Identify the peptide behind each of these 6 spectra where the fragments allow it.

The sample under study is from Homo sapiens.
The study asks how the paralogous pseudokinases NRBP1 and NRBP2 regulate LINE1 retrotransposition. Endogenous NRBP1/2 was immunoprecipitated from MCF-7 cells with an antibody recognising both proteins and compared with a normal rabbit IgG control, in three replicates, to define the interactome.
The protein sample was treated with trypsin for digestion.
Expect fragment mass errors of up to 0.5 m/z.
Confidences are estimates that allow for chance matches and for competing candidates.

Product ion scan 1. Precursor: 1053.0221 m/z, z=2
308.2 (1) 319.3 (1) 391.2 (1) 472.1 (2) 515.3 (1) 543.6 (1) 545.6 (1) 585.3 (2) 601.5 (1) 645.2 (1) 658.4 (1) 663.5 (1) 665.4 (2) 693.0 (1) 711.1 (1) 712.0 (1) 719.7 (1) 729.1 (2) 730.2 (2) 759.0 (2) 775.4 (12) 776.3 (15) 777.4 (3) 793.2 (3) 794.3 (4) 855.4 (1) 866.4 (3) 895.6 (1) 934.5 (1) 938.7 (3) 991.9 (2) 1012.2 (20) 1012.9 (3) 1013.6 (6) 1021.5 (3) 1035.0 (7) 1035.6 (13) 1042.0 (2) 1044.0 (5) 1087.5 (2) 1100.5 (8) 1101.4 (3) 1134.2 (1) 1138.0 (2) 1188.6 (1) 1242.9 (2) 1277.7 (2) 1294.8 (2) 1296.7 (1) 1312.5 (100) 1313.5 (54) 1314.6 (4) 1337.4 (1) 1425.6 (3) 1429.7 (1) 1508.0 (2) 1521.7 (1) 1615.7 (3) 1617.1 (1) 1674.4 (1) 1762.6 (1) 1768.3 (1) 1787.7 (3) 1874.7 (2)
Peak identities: b6-H2O = 775.4 | b6-NH3 = 776.3 | b6-NH3 iso1 = 777.4 | b6 = 793.2 | y8 = 866.4 | y16(2+) = 938.7 | y9 = 1013.6 | precursor-H2O(2+) = 1044.0 | y10 = 1100.5 | y10 iso1 = 1101.4 | y12 = 1312.5 | y12 iso1 = 1313.5 | y13 = 1425.6 | y14 = 1615.7
Peptide matches:
  QTLM(ox)W(kyn)IPDSFFSSLLSGR | 0.85
  something unlisted | 0.15

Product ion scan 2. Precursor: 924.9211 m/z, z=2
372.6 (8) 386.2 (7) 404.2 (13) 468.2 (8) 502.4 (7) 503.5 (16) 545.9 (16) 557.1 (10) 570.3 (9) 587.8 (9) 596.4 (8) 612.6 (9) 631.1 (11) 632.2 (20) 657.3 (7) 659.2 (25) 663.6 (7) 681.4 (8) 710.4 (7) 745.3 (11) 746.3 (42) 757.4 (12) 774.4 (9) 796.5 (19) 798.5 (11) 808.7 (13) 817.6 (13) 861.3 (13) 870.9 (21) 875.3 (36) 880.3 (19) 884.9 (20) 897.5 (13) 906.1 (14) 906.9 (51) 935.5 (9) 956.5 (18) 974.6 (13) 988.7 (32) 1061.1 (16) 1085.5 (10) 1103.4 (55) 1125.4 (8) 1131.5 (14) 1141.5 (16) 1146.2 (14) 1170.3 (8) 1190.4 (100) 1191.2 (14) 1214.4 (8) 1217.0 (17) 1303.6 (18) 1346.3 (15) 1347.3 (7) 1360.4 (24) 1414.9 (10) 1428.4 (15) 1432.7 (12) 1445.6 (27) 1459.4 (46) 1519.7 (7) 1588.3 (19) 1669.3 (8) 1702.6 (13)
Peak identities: y3-H2O = 386.2 | y3 = 404.2 | a6 = 631.1 | y5 = 632.2 | b6 = 659.2 | y6 or b7 = 746.3 | b8 = 861.3 | y7 = 875.3 | y8 = 988.7 | y9-H2O or b10-H2O = 1085.5 | y9 = 1103.4 | y10 = 1190.4 | y11 = 1303.6 | y12 = 1432.7 | b13 = 1445.6 | y13 = 1519.7 | b15 = 1702.6
Peptide matches:
  DVDSEISDLENEVE(me)NK | 0.90

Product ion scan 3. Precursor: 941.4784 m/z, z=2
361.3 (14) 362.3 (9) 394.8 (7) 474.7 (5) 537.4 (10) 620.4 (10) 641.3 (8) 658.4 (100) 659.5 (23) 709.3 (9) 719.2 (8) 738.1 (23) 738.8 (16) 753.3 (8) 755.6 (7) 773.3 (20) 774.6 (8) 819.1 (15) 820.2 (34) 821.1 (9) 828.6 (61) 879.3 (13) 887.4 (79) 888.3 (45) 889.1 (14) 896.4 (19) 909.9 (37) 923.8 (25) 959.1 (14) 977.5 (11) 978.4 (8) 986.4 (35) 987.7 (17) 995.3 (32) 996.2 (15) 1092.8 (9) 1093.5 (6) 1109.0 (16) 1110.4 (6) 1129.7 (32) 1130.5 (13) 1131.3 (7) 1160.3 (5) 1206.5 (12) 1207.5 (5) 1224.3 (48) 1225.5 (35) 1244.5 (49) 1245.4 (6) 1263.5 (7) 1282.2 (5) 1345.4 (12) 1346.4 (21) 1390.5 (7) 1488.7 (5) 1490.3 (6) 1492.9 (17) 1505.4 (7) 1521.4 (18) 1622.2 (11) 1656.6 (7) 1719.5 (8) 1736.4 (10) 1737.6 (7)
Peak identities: y3 = 361.3 | b4 = 537.4 | y6-NH3 = 641.3 | y6 = 658.4 | y6 iso1 = 659.5 | b6 = 753.3 | y7 = 773.3 | y14(2+) = 828.6 | y8 = 887.4 | y8 iso1 = 888.3 | b7 = 896.4 | b8-H2O = 977.5 | b8-H2O iso1 = 978.4 | y9 = 986.4 | b8 = 995.3 | b8 iso1 = 996.2 | y10 = 1129.7 | b10-H2O = 1206.5 | b10 = 1224.3 | b10 iso1 = 1225.5 | y11 = 1244.5 | y11 iso1 = 1245.4 | y12 = 1345.4 | b12-H2O = 1390.5 | b13 = 1521.4
Peptide matches:
  ILYM(ox)TDE(me)VNDPSLTIK | 0.90

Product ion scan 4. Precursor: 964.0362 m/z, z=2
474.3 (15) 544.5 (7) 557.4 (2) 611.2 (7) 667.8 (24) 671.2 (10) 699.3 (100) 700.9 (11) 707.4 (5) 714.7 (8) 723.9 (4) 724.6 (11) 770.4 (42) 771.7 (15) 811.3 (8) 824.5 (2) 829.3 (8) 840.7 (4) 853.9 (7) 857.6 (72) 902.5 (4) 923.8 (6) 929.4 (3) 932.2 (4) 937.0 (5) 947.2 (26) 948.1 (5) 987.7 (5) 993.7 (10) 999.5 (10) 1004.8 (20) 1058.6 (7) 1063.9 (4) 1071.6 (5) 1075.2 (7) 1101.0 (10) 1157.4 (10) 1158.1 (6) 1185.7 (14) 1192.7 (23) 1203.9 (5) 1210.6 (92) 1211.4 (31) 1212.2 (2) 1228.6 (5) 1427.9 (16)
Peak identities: b6 = 611.2 | y6 = 699.3 | b7-NH3 = 707.4 | b7 = 724.6 | y7 = 770.4 | a8 = 824.5 | y8 = 857.6 | b9 = 923.8 | y9 = 1004.8 | y10-NH3 = 1058.6 | b11 = 1157.4 | y11-H2O = 1185.7 | b12-H2O = 1210.6 | b12-H2O iso1 = 1211.4 | b12 = 1228.6
Peptide matches:
  VVLAEVIQAFSAPE(me)NAVR | 0.35
  something unlisted | 0.65

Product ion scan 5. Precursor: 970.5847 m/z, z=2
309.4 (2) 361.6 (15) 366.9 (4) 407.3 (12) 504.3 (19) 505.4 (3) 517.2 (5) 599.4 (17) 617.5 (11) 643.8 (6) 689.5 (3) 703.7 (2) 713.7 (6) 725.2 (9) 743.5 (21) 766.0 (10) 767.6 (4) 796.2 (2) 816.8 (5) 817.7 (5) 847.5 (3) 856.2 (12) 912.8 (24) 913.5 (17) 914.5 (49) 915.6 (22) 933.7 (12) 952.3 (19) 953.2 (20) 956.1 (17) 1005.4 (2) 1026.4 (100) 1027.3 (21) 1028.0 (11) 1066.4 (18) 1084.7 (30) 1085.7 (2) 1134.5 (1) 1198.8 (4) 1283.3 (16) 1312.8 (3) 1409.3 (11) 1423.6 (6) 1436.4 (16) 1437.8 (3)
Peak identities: y3 = 407.3 | y4 = 504.3 | y4 iso1 = 505.4 | y5-H2O or y11(2+) = 599.4 | y5 = 617.5 | b8-H2O = 725.2 | b8 = 743.5 | y8 = 914.5 | y8 iso1 = 915.6 | b11 = 1026.4 | b11 iso1 = 1027.3 | y10 = 1084.7 | y10 iso1 = 1085.7
Peptide matches:
  (+26)-AFAVVASALGIPSLLPFLK | 0.90

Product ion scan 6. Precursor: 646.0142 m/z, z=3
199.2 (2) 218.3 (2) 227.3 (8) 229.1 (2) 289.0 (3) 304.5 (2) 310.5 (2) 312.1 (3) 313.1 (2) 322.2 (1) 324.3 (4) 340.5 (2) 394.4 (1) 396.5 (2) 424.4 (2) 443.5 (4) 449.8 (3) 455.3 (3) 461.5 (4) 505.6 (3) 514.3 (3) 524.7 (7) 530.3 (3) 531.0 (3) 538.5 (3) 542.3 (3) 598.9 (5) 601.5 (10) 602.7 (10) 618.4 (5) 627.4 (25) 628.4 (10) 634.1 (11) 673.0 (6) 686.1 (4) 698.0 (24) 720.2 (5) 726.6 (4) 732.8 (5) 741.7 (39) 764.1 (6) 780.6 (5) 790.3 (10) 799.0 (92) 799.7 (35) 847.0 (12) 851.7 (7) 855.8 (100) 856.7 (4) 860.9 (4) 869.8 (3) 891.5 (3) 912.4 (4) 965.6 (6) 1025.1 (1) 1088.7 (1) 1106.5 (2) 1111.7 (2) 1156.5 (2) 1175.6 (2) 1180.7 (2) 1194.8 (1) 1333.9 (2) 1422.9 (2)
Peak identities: a2 = 199.2 | b2 = 227.3 | b4 = 455.3 | y4 = 530.3 | b5 = 542.3 | y12(2+) = 698.0 | y13(2+) = 741.7 | y6 = 780.6 | y14-H2O(2+) = 790.3 | y14(2+) = 799.0 | y7 = 851.7 | y15(2+) = 855.8 | y9 = 1111.7 | b11 = 1156.5
Peptide matches:
  (+26)-EAIDSPVSFLALHNQIR | 0.70
  something unlisted | 0.30